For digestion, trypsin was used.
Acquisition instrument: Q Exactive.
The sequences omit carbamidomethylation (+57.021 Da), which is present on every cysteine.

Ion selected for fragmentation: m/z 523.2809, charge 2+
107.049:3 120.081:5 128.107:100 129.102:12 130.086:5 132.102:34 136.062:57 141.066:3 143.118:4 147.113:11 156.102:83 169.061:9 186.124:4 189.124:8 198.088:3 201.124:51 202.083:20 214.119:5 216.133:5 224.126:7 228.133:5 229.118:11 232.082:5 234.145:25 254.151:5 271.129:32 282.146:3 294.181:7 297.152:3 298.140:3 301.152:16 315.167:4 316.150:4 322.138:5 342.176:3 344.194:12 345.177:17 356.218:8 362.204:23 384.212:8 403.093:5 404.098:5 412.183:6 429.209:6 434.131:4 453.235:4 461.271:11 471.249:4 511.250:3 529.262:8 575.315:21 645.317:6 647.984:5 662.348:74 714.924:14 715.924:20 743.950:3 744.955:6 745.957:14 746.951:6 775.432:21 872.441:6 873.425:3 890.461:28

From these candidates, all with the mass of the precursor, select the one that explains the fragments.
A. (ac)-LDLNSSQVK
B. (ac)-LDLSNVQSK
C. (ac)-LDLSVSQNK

Choice B, (ac)-LDLSNVQSK. Matched fragment ions of the b and y series: 8 for A, 12 for B and 9 for C.

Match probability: 90%
Interpreted peaks:
a1 128.11
b1 156.10
y6 662.35
internal LS 201.12
b2 271.13
y8 890.46
y2 234.15
y3 362.20
y7 775.43
y5 575.32
internal SN 202.08
y3-NH3 345.18
internal SNV 301.15
y1-H2O 129.10
y3-H2O 344.19
y4 461.27
internal DL 229.12
y1 147.11
a3 356.22
b3 384.21
internal SNVQ 429.21
y6-NH3 645.32
y8-H2O 872.44
internal VQ 228.13
y1-NH3 130.09
internal NV 214.12
y2-H2O 216.13
internal LSN 315.17
internal NV-CO 186.12
b4-H2O 453.24
b4 471.25
internal DLS 316.15
internal NVQ 342.18
y8-NH3 873.43
internal DLS-H2O 298.14